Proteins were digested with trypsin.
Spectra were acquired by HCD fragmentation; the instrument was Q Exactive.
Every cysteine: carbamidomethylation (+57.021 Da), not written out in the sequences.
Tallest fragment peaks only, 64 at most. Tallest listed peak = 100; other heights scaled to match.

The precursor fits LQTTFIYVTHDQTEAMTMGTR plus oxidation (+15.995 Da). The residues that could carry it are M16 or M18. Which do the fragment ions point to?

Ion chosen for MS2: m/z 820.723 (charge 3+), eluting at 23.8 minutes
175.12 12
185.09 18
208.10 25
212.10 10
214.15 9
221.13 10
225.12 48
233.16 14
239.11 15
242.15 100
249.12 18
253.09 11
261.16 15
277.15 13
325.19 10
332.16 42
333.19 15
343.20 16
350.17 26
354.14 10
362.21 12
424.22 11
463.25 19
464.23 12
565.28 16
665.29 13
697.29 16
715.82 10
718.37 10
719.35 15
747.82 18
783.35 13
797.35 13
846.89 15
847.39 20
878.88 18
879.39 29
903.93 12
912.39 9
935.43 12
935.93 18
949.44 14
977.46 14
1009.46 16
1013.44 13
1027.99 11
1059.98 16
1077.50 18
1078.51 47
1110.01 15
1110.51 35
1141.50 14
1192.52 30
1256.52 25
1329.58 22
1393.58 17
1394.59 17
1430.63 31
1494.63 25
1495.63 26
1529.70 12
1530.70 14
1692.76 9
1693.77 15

With the modification on M16 there is a fit to y4 at 464.23 and y5 at 565.28; with it on M18 there is not. The answer is M16, corresponding to LQTTFIYVTHDQTEAM(+15.99)TMGTR.

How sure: confident, 99%
Explained peaks: y1 (175.12), a2 (214.15), b2-NH3 (225.12), b2 (242.15), b3-H2O (325.19), int(TTF-H2O) (332.16), y3 (333.19), b3 (343.20), int(TTF) (350.17), int(THD) (354.14), int(TFI) (362.21), int(FIY) (424.22), int(TTFI) (463.25), y4 (464.23), y5 (565.28), y12-CH4SO^2+ (665.29), y12^2+ (697.29), y13-CH4SO^2+ (715.82), y7-CH4SO (719.35), y13^2+ (747.82), y7 (783.35), y14^2+ (797.35), y15-CH4SO^2+ (846.89), y15-CH4SO^2+ iso1 (847.39), y15^2+ (878.88), y15^2+ iso1 (879.39), y8 (912.39), y16^2+ (935.43), y16^2+ iso1 (935.93), y9-CH4SO (949.44), y9 (1013.44), y10-CH4SO (1077.50), y19^2+ (1110.01), y19^2+ iso1 (1110.51), y10 (1141.50), y11-CH4SO (1192.52), y11 (1256.52), y12-CH4SO (1329.58), y12 (1393.58), y12 iso1 (1394.59), y13-CH4SO (1430.63), y13 (1494.63), y13 iso1 (1495.63), y14-CH4SO (1529.70), y14-CH4SO iso1 (1530.70), y15-CH4SO (1692.76), y15-CH4SO iso1 (1693.77)